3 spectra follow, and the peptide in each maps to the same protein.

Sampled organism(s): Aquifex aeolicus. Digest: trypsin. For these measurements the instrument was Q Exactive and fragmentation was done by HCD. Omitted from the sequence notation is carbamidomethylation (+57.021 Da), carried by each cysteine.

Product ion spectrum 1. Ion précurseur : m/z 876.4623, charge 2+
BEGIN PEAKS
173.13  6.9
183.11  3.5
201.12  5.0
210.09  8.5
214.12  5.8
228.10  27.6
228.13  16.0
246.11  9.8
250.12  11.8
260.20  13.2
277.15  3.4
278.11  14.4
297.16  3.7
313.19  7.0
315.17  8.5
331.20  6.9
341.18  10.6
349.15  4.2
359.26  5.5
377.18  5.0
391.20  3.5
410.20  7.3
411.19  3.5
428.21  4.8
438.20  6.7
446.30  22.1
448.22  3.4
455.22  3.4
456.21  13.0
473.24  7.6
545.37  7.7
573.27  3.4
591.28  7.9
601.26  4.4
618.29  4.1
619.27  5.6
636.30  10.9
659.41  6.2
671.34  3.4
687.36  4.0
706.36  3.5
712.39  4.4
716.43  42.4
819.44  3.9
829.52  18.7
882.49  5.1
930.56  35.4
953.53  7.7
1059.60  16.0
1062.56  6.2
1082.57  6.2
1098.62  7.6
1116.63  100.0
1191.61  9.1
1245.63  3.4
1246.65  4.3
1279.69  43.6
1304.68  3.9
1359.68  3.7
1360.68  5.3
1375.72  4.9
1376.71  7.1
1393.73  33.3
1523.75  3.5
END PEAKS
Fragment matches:
260.20,y2
359.26,y3
446.30,y4
545.37,y5
659.41,y6
716.43,y7
829.52,y8
930.56,y9
1059.60,y10
1116.63,y11
1279.69,y12
1393.73,y13
246.11,b3
473.24,b5
636.30,b6
1098.62,y11-18
1375.72,y13-18
1376.71,y13-17
228.10,b3-18
341.18,b4-18
455.22,b5-18
456.21,b5-17
618.29,b6-18
619.27,b6-17
173.13,internal-SL-28
183.11,internal-SL-18
201.12,internal-SL
214.12,internal-NV
250.12,internal-NY-28
278.11,internal-NY
297.16,internal-SLN-18
315.17,internal-SLN
448.22,internal-LNYG
Rank 1: ASSLNYGETIGNVSVLK
Certainty: 99%
Another precursor seems to contribute: INYNYEAAVTYTSLK (2+), giving b2 228.13, y6 712.39, y8 882.49, y9 953.53, y10 1082.57, y11 1245.63, y12 1359.68

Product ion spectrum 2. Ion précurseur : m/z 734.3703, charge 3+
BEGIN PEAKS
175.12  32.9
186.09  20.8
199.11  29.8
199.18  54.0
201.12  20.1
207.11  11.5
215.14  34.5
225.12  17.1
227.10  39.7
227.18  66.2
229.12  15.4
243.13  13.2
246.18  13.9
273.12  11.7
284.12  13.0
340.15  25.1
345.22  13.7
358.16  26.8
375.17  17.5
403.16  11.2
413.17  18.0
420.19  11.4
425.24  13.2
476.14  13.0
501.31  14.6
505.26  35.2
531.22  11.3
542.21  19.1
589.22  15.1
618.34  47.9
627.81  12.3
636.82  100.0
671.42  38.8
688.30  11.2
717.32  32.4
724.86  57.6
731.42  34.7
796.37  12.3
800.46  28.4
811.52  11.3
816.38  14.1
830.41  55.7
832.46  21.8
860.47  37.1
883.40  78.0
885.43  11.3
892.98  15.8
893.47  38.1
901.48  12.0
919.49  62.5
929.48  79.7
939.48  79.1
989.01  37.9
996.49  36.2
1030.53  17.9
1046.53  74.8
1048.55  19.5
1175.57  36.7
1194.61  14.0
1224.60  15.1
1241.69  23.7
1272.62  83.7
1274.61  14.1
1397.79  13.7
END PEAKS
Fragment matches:
175.12,y1
345.22,y3
505.26,y4
618.34,y5
731.42,y6
860.47,y7
1046.53,y9
1175.57,y10
1272.62,y11
636.82,y11^2
717.32,b6
830.41,b7
929.48,b8
627.81,y11-18^2
901.48,a8
284.12,internal-PEG
413.17,internal-PEGE
476.14,internal-DCAE
542.21,internal-PEGEE
Rank 1: LKDCAELVPEGEEILCGIR
Certainty: 99%
Another precursor seems to contribute: ELDLISYELDEK (2+), giving b2 243.13, b3 358.16, y6 796.37, y7 883.40, y8 996.49, y10 1224.60

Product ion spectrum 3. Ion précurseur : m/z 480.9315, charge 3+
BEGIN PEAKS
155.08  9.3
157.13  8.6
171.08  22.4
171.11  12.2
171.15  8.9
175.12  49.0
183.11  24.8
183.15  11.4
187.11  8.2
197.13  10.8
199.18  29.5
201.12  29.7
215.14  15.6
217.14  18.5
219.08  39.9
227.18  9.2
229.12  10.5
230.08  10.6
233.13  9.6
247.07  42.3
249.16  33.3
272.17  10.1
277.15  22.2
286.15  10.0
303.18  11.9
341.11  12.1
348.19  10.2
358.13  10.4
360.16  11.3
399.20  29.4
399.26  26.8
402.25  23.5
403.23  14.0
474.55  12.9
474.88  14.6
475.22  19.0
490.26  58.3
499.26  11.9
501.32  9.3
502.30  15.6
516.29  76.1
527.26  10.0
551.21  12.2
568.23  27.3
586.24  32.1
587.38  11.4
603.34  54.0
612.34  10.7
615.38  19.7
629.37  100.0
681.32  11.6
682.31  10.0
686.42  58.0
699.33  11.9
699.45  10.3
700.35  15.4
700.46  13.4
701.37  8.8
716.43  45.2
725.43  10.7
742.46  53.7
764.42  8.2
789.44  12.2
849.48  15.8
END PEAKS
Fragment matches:
175.12,y1
303.18,y2
402.25,y3
516.29,y4
629.37,y5
742.46,y6
229.12,b2
586.24,b5
699.33,b6
286.15,y2-17
499.26,y4-17
612.34,y5-17
725.43,y6-17
568.23,b5-18
681.32,b6-18
682.31,b6-17
201.12,a2
358.13,internal-DNQ
Rank 1: EVDNQLLLNVQR
Certainty: 99%
Another precursor seems to contribute: LYALVLDR (2+), giving b2 277.15, b3 348.19, y4 502.30, y5 615.38, y6 686.42, y7 849.48

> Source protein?
Uncharacterized protein (aq_374, O66697).

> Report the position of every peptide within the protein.
ASSLNYGETIGNVSVLK (14-30), EVDNQLLLNVQR (288-299), LKDCAELVPEGEEILCGIR (300-318).

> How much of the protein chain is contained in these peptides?
48 of 357 residues, which is 13%.